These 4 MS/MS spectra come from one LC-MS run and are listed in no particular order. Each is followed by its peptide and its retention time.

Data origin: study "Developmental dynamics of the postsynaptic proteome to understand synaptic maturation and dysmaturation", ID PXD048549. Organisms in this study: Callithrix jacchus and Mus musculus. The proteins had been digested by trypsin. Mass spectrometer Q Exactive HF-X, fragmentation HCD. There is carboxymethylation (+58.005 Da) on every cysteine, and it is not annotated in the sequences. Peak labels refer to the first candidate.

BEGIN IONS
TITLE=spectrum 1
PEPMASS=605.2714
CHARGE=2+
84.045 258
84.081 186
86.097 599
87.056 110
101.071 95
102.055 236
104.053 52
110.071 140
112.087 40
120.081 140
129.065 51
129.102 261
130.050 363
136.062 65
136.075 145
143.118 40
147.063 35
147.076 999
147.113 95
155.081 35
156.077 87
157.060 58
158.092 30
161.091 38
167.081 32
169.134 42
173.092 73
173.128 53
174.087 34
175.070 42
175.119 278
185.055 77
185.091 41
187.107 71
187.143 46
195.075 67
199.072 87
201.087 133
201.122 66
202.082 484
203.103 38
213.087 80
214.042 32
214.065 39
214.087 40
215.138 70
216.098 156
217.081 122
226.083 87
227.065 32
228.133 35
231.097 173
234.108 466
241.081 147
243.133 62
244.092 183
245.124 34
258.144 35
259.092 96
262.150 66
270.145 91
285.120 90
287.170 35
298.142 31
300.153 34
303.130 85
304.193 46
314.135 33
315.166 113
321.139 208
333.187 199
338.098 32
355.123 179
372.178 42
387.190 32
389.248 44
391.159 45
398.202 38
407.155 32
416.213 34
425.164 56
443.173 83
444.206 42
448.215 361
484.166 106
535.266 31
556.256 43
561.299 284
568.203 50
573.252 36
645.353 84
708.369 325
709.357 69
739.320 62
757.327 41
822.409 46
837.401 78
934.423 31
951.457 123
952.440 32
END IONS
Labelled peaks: 84.05 -> immonium E-H2O | 86.10 -> immonium L/I | 87.06 -> immonium N | 102.06 -> a1 | 112.09 -> immonium R-NH3 | 120.08 -> immonium F | 158.09 -> y1-NH3 | 175.12 -> y1 | 231.10 -> a2 | 241.08 -> b2-H2O | 245.12 -> y2-NH3 | 259.09 -> b2 | 262.15 -> y2 | 300.15 -> internal IDA | 333.19 -> y3 | 355.12 -> b3-H2O | 387.19 -> internal IDAS | 391.16 -> internal NEF | 448.22 -> y4 | 484.17 -> b4-H2O | 561.30 -> y5 | 708.37 -> y6 | 837.40 -> y7 | 934.42 -> y8-NH3 | 951.46 -> y8
Suggested sequence: EENEFIDASR, 99%
RT (min): 135.7

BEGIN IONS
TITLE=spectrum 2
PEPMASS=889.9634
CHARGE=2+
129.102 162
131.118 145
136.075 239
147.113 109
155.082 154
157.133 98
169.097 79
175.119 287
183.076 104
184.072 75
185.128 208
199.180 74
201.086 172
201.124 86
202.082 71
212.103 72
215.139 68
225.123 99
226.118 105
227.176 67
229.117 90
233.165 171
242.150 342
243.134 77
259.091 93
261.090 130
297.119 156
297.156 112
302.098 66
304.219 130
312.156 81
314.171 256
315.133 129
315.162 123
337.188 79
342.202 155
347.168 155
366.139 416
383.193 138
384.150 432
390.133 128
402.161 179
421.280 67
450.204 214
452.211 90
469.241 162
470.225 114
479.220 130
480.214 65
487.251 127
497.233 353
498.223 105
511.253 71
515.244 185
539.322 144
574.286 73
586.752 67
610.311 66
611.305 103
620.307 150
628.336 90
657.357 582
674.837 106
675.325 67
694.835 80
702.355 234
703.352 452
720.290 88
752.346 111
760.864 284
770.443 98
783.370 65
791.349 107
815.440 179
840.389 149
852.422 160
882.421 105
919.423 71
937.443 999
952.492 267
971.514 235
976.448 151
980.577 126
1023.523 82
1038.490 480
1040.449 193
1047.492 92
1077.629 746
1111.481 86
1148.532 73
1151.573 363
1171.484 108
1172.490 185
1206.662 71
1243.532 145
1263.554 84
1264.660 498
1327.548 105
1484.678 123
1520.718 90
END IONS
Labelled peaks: 129.10 -> y1-H2O | 136.08 -> immonium Y | 147.11 -> y1 | 183.08 -> b2-H2O | 201.09 -> b2 | 201.12 -> y2-NH3 | 297.12 -> b3-H2O | 315.13 -> b3 | 384.15 -> b4-H2O | 402.16 -> b4 | 450.20 -> y4 | 487.25 -> a5 | 497.23 -> b5-H2O | 498.22 -> b5-NH3 | 515.24 -> b5 | 610.31 -> b6-H2O | 611.31 -> b6-NH3 | 620.31 -> y6 | 628.34 -> b6 | 783.37 -> y7 | 840.39 -> y8 | 937.44 -> y9 | 1038.49 -> y10 | 1151.57 -> y11 | 1264.66 -> y12
Suggested sequence: EANSIIITPGYGLCAAK, 90%
RT (min): 205.4

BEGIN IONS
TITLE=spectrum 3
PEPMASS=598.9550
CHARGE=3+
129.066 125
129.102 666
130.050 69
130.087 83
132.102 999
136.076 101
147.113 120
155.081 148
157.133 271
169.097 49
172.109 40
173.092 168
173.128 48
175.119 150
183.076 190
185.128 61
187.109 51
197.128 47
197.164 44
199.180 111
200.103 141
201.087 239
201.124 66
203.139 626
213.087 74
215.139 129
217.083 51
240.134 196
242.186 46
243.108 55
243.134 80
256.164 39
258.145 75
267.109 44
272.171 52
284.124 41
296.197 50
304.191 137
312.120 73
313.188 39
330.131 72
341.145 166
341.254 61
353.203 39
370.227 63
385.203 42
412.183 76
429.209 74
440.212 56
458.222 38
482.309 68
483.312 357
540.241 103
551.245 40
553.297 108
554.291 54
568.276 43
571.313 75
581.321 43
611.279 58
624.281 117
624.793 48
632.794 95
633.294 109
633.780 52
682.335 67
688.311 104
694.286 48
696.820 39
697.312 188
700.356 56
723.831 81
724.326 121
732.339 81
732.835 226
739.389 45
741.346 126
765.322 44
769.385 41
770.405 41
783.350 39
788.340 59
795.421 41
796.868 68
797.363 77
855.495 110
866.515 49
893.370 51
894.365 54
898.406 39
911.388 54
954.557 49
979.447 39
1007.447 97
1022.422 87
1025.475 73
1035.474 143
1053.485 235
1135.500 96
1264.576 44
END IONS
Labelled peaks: 132.10 -> y1 | 172.11 -> internal QA-CO | 173.09 -> a2 | 183.08 -> b2-H2O | 185.13 -> y2-H2O | 200.10 -> internal QA | 201.09 -> b2 | 203.14 -> y2 | 213.09 -> internal PD | 215.14 -> internal LE-CO | 217.08 -> internal ES | 240.13 -> internal EK-H2O | 242.19 -> internal KL | 243.13 -> internal LE | 258.15 -> internal EK | 267.11 -> internal EH | 312.12 -> b3-H2O | 313.19 -> y3-H2O | 330.13 -> b3 | 341.15 -> internal PDQ | 385.20 -> y4-NH3 | 412.18 -> internal PDQA | 440.21 -> y8++ | 458.22 -> b4 | 540.24 -> internal PDQAQ | 553.30 -> b5-H2O | 554.29 -> b5-NH3 | 571.31 -> b5 | 611.28 -> internal PDQAQA | 624.28 -> b11-H2O++ | 633.29 -> b11++ | 682.34 -> b6-H2O | 688.31 -> b12-H2O++ | 697.31 -> b12++ | 700.36 -> b6 | 723.83 -> b13-H2O++ | 724.33 -> b13-NH3++ | 732.84 -> b13++ | 769.39 -> b7-H2O | 788.34 -> b14-NH3++ | 796.87 -> b14++ | 797.36 -> b14++ isotope | 898.41 -> b8-H2O | 1035.47 -> b9-H2O | 1053.49 -> b9
Suggested sequence: EAEKLESEHPDQAQAI, 99%
RT (min): 131.2

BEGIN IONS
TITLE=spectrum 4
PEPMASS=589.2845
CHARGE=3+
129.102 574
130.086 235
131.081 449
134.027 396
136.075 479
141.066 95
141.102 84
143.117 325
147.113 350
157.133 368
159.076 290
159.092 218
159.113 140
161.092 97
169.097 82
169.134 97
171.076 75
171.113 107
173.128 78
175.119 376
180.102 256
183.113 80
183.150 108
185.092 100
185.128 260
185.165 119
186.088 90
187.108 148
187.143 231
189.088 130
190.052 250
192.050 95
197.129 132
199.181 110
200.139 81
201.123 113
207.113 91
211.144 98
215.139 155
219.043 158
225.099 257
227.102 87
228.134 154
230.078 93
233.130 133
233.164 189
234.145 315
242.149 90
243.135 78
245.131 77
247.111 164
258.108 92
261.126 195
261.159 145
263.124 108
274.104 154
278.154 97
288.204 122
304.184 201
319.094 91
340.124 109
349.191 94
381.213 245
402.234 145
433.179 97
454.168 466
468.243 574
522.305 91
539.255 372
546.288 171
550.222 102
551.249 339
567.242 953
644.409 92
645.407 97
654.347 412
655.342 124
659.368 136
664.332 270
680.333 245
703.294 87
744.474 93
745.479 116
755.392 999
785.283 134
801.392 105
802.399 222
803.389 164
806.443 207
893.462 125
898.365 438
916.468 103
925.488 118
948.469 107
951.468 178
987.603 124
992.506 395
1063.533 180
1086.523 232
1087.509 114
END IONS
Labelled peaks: 129.10 -> y1-H2O | 130.09 -> y1-NH3 | 147.11 -> y1 | 225.10 -> b2 | 234.15 -> y2 | 340.12 -> b3 | 381.21 -> y3 | 454.17 -> b4 | 468.24 -> y4 | 539.26 -> a5 | 550.22 -> b5-NH3 | 567.24 -> b5 | 654.35 -> y6 | 680.33 -> b6 | 755.39 -> y7 | 898.37 -> b8 | 925.49 -> y9 | 1086.52 -> y10
Suggested sequence: SHDNIICGITSVSFSK, 99%
RT (min): 206.0